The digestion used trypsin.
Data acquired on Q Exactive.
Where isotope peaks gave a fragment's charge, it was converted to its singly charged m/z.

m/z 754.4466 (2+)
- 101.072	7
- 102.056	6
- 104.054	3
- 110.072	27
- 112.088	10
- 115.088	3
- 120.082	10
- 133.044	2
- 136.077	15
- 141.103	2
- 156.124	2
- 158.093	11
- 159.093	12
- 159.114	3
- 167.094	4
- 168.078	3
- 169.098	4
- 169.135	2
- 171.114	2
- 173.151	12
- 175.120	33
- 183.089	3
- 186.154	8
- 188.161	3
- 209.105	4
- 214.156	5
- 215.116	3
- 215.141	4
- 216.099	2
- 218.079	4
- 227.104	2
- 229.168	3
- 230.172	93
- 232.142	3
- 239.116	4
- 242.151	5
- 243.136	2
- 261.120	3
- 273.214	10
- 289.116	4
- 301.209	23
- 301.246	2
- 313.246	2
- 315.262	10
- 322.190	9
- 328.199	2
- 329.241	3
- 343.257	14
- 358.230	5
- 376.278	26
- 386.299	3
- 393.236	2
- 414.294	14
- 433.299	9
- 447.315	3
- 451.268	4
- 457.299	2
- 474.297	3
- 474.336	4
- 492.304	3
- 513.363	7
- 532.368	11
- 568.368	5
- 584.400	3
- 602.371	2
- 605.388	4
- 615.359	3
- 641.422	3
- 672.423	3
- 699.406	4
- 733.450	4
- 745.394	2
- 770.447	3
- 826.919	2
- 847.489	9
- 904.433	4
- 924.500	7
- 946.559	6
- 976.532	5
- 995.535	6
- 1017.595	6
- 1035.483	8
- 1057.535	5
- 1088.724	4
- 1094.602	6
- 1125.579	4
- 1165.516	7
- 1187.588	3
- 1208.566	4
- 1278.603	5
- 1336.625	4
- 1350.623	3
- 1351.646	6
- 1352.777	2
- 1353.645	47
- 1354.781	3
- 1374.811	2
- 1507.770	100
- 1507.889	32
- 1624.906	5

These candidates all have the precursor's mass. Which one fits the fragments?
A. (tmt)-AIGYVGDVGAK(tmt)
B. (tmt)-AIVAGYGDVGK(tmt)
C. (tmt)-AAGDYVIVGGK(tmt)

(tmt)-AIVAGYGDVGK(tmt), candidate B. Matches among the b and y ions: 6 for A, 12 for B and 3 for C.

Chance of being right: 0.99
Assigned peaks: 376.278 -> y_1; 433.299 -> y_2; 532.368 -> y_3; 924.500 -> y_7; 995.535 -> y_8; 1094.602 -> y_9; 301.209 -> b_1; 414.294 -> b_2; 513.363 -> b_3; 584.400 -> b_4; 641.422 -> b_5; 976.532 -> b_8; 273.214 -> a_1; 386.299 -> a_2; 1507.889 -> parent; 136.077 -> imm Y; 230.172 -> cleaved tag